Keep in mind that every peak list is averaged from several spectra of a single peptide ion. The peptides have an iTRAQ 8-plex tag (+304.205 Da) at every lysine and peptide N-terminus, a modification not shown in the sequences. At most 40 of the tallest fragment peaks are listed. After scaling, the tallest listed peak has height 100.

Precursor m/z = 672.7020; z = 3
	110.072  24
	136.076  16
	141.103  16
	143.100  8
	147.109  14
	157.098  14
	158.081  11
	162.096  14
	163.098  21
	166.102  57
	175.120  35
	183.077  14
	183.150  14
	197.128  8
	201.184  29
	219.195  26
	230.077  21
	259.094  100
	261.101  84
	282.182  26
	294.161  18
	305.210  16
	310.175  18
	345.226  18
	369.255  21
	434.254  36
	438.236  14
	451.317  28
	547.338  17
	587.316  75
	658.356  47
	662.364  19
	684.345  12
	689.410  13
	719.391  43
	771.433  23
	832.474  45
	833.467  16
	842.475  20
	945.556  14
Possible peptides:
1. ELN[Deamidated]GLLNDALAPVSER (almost certain, 99%)
Molecular formula: C80[13C]7H146N23[15N]O30 | Calculated monoisotopic mass: 2015.0842 Da
Identified fragments:
  587.316 y5
  658.356 y6
  832.474 b5
  719.391 b4
  434.254 b1
  175.120 y1
  282.182 int(LAP)
  771.433 y7
  842.475 y8
  662.364 b3
  294.161 y5++
  547.338 b2
  305.210 tag ion
  833.467 b5 M+1
  945.556 b6

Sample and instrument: Organism(s): Escherichia coli. Fragmented using HCD.